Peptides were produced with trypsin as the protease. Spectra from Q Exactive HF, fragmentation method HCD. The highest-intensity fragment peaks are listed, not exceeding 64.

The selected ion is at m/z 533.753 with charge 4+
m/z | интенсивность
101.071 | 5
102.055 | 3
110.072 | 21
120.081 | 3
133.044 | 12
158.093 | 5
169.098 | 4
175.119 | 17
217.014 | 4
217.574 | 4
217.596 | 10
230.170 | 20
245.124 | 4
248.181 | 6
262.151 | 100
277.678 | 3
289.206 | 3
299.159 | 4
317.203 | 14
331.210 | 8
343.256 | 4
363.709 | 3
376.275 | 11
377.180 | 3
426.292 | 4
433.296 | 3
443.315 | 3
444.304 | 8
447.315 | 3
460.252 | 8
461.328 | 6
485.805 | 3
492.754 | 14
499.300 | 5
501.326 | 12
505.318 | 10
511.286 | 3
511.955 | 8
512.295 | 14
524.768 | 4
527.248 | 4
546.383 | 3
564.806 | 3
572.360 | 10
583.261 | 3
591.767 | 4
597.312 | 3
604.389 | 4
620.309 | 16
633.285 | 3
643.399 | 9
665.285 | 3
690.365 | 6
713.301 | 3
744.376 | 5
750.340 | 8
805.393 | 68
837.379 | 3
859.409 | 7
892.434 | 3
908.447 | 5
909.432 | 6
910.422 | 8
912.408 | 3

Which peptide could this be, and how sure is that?
[TMT6plex]-LTQAC[Carbamidomethyl]M[Oxidation]EGHDFHEGVR, probability 99%

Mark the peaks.
m/z 101.07: immonium Q
m/z 102.06: immonium E
m/z 110.07: immonium H
m/z 120.08: immonium F
m/z 133.04: immonium C(cam)
m/z 158.09: y1-NH3+
m/z 175.12: y1+
m/z 230.17: cleaved tag
m/z 299.16: y5++
m/z 331.21: y3+
m/z 343.26: b1+
m/z 426.29: b2-H2O+
m/z 444.30: b2+
m/z 460.25: y4+
m/z 527.25: y9++
m/z 572.36: b3+
m/z 583.26: y10-NH3++
m/z 591.77: y10++
m/z 597.31: y5+
m/z 633.29: y11-CH4SO++
m/z 643.40: b4+
m/z 665.29: y11++
m/z 744.38: y6+
m/z 859.41: y7+

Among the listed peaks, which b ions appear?
b1, b2, b3 and b4.

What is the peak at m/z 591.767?
That peak, m/z 591.767, is y10++: the last 10 residues (EGHDFHEGVR), charge 2+.

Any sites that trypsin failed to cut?
None present.

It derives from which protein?
3-hydroxyisobutyryl-CoA hydrolase, mitochondrial (Hibch, Q5XIE6), residues 331 to 346.